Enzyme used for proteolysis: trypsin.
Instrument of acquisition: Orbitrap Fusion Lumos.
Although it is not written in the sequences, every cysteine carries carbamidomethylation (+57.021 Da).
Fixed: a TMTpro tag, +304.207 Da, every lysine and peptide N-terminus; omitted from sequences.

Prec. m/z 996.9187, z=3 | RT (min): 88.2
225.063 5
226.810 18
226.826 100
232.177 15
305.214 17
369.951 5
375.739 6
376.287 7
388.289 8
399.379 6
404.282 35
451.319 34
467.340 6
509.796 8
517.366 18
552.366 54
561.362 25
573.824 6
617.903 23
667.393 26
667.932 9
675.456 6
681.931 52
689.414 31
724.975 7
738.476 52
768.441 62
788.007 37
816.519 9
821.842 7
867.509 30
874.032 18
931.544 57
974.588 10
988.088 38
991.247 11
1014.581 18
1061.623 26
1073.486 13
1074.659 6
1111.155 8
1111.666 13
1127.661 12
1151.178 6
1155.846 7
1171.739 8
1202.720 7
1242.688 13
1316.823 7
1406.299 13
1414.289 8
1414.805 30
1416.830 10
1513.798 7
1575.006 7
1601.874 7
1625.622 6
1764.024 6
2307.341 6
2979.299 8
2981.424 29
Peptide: VLGDKIQLVGDDLFVTN(deam)TK
Est. probability: 0.99
Calculated monoisotopic mass: 2987.7365 Da; Precursor mass error: -0.7 ppm; Matched intensity: 65%; Bonds covered: 17 of 18; Order not shown by the fragments: G3-D4
Annotated peaks:
305.21 → tag ion
376.29 → a1
404.28 → b1
451.32 → y1
517.37 → b2
552.37 → y2
561.36 → b5^2
617.90 → b6^2
667.39 → y3
681.93 → b7^2
689.41 → b4
738.48 → b8^2
768.44 → y4
788.01 → b9^2
816.52 → b10^2
867.51 → y5
874.03 → b11^2
931.54 → b12^2
988.09 → b13^2
991.25 → parent-NH3^3
1014.58 → y6
1061.62 → b14^2
1111.16 → b15^2
1111.67 → b15^2+i
1127.66 → y7
1242.69 → y8
1513.80 → y11
1575.01 → b9